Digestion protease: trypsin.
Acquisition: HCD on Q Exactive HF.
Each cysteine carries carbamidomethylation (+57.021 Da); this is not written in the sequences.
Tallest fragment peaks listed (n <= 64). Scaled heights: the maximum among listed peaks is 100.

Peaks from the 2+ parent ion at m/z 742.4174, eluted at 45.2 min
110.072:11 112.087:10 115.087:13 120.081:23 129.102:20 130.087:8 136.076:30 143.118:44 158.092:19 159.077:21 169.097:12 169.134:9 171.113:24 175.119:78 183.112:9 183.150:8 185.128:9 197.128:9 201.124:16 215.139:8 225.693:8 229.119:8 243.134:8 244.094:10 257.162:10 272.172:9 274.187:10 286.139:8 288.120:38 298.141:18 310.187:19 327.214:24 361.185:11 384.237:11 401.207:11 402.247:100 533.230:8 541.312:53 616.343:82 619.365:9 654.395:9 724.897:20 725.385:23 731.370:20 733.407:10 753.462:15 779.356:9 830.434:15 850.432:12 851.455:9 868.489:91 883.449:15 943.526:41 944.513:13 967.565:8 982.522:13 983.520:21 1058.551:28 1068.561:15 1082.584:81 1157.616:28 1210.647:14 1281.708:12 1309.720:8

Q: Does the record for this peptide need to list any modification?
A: The answer is no.

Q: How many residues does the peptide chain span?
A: The peptide is 13 residues long.

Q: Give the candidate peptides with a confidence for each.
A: GIRVDLVDVDQVR
Confidence in the match: almost certain

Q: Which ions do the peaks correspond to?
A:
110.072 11 unknown
112.087 10 immonium R-NH3
115.087 13 unknown
120.081 23 unknown
129.102 20 unknown
130.087 8 unknown
136.076 30 unknown
143.118 44 a(2)
158.092 19 y(1)-NH3
159.077 21 unknown
169.097 12 unknown
169.134 9 unknown
171.113 24 b(2)
175.119 78 y(1)
183.112 9 unknown
183.150 8 unknown
185.128 9 unknown
197.128 9 unknown
201.124 16 int DL-CO
215.139 8 unknown
225.693 8 unknown
229.119 8 int DL
243.134 8 unknown
244.094 10 int DQ
257.162 10 y(2)-NH3
272.172 9 unknown
274.187 10 y(2)
286.139 8 unknown
288.120 38 unknown
298.141 18 unknown
310.187 19 b(3)-NH3
327.214 24 b(3)
361.185 11 unknown
384.237 11 y(3)-H2O
401.207 11 unknown
402.247 100 y(3)
533.230 8 unknown
541.312 53 b(5)
616.343 82 y(5)
619.365 9 unknown
654.395 9 b(6)
724.897 20 unknown
725.385 23 unknown
731.370 20 y(6)
733.407 10 precursor-H2O^2
753.462 15 b(7)
779.356 9 unknown
830.434 15 y(7)
850.432 12 unknown
851.455 9 b(8)-NH3
868.489 91 b(8)
883.449 15 unknown
943.526 41 y(8)
944.513 13 unknown
967.565 8 b(9)
982.522 13 unknown
983.520 21 unknown
1058.551 28 y(9)
1068.561 15 unknown
1082.584 81 b(10)
1157.616 28 y(10)
1210.647 14 b(11)
1281.708 12 unknown
1309.720 8 b(12)